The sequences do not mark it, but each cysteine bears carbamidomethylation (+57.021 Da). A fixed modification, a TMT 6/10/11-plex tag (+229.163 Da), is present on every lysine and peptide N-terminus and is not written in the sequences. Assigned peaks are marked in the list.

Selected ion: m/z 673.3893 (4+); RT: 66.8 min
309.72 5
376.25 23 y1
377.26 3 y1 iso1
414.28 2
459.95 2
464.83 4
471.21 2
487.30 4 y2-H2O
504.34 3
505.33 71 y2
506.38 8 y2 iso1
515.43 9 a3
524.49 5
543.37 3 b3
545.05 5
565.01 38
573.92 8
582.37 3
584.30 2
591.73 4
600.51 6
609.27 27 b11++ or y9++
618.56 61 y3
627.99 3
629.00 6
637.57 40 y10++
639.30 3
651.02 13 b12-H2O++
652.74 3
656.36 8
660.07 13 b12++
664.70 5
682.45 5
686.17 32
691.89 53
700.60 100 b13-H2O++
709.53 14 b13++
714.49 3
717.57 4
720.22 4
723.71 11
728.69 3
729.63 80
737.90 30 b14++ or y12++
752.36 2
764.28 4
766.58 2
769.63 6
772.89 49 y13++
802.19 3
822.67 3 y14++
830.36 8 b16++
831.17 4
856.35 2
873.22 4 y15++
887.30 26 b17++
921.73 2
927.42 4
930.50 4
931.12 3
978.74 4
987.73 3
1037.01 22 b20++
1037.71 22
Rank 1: SILSSASATVATVGQGISNVIEK
Estimated probability: 0.99
Close rivals: none
Mods: only the fixed ones; Calculated monoisotopic mass: 2689.5268 Da; Source protein: Protein FAM114A2 (FAM114A2, Q9NRY5); Organism: Homo sapiens

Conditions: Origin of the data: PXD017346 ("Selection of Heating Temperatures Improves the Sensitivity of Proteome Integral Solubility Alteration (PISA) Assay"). Sample origin: Homo sapiens. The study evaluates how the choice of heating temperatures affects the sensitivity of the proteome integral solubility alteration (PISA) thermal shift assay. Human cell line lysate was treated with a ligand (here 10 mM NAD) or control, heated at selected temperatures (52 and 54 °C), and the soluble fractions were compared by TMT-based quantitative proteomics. Protease for the digest: trypsin. Acquisition details: instrument Orbitrap Fusion, fragmentation CID. Fragment masses are of low resolution, good to about 0.5 m/z.